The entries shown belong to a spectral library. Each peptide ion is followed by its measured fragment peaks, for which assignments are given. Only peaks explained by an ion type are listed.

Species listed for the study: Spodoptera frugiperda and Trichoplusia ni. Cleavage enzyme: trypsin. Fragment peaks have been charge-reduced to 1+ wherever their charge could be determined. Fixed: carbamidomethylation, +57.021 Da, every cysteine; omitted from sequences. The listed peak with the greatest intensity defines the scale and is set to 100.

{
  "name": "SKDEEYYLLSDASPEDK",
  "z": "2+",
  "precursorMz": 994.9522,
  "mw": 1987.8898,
  "mz_array": [1237.601,1074.526,961.450,848.369,761.333,752.298,646.307,575.268,488.235,470.229,342.131,331.163,262.141,216.134,147.113,129.102],
  "intensity_array": [31,30,49,31,10,10,25,30,100,10,13,12,25,11,7,36],
  "assignment": ["y11","y10","y9","y8","y7","b6","y6","y5","y4","y4-H2O","int. PED","b3","y2","b2","y1","y1-H2O"]
}
P(correct): 0.99